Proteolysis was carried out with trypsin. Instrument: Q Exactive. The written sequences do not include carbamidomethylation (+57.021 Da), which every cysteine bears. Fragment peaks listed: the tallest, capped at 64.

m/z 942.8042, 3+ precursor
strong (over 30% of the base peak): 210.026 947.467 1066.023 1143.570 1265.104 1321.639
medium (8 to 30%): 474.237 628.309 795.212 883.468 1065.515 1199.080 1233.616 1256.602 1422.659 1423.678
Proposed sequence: ALIDQGVDIITQHTDSTAPM[Oxidation]QVATER
Estimated confidence: 0.60
What each peak is: 474.237 y(8)++, 883.468 y(8)-CH4SO+, 947.467 y(8)+, 1065.515 y(19)++, 1143.570 y(21)++, 1199.080 y(22)-NH3++, 1256.602 y(23)-NH3++, 1265.104 y(23)++, 1321.639 y(24)++, 1422.659 y(13)+